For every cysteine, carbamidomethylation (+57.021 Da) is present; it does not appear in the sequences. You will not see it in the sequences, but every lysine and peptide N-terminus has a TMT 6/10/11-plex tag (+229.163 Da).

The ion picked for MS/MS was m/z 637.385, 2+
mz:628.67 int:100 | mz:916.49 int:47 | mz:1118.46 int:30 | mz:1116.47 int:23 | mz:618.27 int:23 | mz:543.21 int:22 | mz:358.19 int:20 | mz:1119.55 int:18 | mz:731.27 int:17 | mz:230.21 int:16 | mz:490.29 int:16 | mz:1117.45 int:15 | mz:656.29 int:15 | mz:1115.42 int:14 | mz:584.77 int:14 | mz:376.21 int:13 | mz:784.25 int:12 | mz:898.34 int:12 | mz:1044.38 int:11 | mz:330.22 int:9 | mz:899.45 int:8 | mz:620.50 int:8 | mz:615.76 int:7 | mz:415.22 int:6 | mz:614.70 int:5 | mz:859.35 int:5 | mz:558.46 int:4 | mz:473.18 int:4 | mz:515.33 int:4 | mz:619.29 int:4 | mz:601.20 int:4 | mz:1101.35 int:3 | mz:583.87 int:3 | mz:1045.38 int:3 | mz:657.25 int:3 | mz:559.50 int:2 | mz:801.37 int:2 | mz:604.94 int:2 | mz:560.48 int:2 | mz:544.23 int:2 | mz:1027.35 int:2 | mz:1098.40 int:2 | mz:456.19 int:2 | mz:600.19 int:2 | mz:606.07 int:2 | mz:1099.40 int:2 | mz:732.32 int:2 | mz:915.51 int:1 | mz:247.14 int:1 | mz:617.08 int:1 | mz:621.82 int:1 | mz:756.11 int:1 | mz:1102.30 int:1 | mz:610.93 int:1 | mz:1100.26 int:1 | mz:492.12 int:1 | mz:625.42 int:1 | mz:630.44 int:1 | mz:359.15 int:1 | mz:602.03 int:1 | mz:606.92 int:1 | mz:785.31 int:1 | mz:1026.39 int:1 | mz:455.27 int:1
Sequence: QGQIQNK (very high, 99%)
Modifications: only the fixed ones
Chemical formula: C49[13C]8H98N14[15N]2O16
Monoisotopic mass: 1272.7556 Da
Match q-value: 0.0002
Observed mass: 1272.755 Da
Fragment assignments: a1 (330.22), b1 (358.19), y1 (376.21), b2 (415.22), y2-NH3 (473.18), y2 (490.29), a3 (515.33), b3 (543.21), b3 13C (544.23), y3-NH3 (601.20), y3-NH3 13C (602.03), y3 (618.27), y3 13C (619.29), parent-H2O^2 (628.67), b4 (656.29), b4 13C (657.25), y4 (731.27), y4 13C (732.32), b5 (784.25), b5 13C (785.31), y5 (859.35), b6 (898.34), y6 (916.49)

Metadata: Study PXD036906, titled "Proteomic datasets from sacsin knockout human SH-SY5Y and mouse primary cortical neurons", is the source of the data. The sample analysed here came from Mus musculus. Protease for the digest: trypsin. Fragmentation method: CID. Expect fragment mass errors of up to 0.5 m/z.